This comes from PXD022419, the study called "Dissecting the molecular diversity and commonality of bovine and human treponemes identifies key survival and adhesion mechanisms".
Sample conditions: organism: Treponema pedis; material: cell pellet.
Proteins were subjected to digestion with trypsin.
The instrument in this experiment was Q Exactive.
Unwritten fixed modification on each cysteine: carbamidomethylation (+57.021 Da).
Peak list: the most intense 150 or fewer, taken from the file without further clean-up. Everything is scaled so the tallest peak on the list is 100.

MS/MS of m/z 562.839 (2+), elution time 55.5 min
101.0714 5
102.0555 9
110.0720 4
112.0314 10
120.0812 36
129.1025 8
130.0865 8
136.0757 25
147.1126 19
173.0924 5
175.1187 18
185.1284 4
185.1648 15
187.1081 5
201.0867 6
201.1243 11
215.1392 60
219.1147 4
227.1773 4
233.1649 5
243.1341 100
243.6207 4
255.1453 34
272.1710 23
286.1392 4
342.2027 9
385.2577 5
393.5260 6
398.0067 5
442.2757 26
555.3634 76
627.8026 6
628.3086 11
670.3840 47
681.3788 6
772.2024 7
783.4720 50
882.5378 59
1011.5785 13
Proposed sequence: IEVIDLGIPR
Confidence: very high, 99%
Formula: C51H89N13O15
Monoisotopic mass: 1123.6601 Da
Explained intensity: 71%
Cleavages seen: 9 of 9
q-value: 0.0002
Neutral mass: 1123.663 Da
Order not shown by the fragments: none
Peak identities:
- immonium E, 102.0555
- y1, 175.1187
- a2, 215.1392
- b2, 243.1341
- y2-NH3, 255.1453
- y2, 272.1710
- DLG internal, 286.1392
- b3, 342.2027
- y3, 385.2577
- y4, 442.2757
- y5, 555.3634
- y6, 670.3840
- y7, 783.4720
- y8, 882.5378
- y9, 1011.5785